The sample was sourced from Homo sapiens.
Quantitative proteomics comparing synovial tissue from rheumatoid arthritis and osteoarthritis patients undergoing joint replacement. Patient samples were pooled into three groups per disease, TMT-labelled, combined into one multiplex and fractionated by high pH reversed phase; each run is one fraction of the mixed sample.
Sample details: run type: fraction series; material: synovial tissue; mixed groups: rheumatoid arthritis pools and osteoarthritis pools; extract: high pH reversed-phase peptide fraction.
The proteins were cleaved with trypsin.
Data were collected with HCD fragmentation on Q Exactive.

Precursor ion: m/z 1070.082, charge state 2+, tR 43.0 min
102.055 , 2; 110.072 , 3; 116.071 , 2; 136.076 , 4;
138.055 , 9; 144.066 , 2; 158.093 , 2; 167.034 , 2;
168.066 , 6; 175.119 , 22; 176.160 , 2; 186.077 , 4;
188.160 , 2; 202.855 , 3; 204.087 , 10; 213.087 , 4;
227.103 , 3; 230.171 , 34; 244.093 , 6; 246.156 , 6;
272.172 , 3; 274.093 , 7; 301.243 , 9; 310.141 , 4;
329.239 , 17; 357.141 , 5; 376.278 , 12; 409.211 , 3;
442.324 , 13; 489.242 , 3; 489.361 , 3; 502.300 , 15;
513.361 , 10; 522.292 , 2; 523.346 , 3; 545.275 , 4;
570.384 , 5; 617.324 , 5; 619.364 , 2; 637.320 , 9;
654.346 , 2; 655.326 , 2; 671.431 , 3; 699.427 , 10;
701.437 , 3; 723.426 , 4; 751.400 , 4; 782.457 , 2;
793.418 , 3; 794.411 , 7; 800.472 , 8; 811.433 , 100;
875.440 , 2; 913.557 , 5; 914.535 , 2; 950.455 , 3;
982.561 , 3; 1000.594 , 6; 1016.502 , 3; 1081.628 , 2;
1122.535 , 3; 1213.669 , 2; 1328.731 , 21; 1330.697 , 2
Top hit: [TMT6plex]-VLAGETLSVNDPPDVLDR
Chance of being right: 0.99
PTMs: a TMT 6/10/11-plex tag on the N-terminus | Formula: C90[13C]4H156N23[15N]O32 | Theoretical neutral mass: 2138.1422 Da | Matched intensity: 69% | Bonds covered: 12 of 17 | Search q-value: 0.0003 | From protein: Interleukin enhancer-binding factor 3 (ILF3, Q12906) | Residues: 183-200 | Measured neutral mass: 2138.149 Da | Order not fixed by the main ion series: V9-D11, V15-D17
Assignments: 102.055 imm E | 158.093 y1-NH3 | 175.119 y1 | 213.087 int(DP) | 230.171 tag ion | 301.243 a1 | 310.141 int(DPP) | 329.239 b1 | 409.211 int(PPDV) | 442.324 b2 | 502.300 y4 | 513.361 b3 | 522.292 int(PPDVL) | 570.384 b4 | 617.324 y5 | 637.320 int(PPDVLD) | 671.431 a5 | 699.427 b5 | 782.457 b6-H2O | 793.418 y7-H2O | 794.411 y7-NH3 | 800.472 b6 | 811.433 y7 | 913.557 b7 | 1000.594 b8 | 1122.535 y10-NH3 | 1328.731 b11